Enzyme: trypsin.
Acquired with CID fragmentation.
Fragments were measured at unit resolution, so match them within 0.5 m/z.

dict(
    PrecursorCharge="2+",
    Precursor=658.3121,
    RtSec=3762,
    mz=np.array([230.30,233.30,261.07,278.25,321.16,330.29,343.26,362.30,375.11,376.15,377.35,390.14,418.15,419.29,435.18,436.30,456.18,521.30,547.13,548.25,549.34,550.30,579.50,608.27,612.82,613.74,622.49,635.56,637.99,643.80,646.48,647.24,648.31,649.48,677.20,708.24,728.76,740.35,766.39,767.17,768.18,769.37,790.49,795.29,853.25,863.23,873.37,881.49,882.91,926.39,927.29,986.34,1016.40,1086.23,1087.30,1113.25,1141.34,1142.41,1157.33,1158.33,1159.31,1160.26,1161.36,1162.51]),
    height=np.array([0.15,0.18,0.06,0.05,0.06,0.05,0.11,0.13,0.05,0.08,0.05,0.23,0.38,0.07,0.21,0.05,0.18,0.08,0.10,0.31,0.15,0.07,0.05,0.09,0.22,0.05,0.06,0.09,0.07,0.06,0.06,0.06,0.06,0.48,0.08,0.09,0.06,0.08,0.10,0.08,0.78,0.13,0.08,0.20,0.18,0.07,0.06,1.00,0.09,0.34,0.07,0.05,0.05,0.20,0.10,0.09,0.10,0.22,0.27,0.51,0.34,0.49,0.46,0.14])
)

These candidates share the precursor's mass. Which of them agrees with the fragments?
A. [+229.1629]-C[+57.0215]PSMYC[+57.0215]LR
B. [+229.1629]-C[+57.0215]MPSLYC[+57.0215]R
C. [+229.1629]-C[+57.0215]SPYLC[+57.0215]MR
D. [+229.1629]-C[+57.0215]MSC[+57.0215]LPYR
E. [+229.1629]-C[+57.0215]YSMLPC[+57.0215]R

The answer is D.

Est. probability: 99%
Fragment annotation: y2-NH3+ (321.16) | a1+ (362.30) | b1+ (390.14) | y3-NH3+ (418.15) | y3-NH3+ 13C (419.29) | y3+ (435.18) | y3+ 13C (436.30) | b2+ (521.30) | y4+ (548.25) | y4+ 13C (549.34) | b3+ (608.27) | precursor-H2O++ (649.48) | y5+ (708.24) | b4+ (768.18) | b4+ 13C (769.37) | y6+ (795.29) | b5-H2O+ (863.23) | b5+ (881.49) | y7+ (926.39) | y7+ 13C (927.29) | b7+ (1141.34)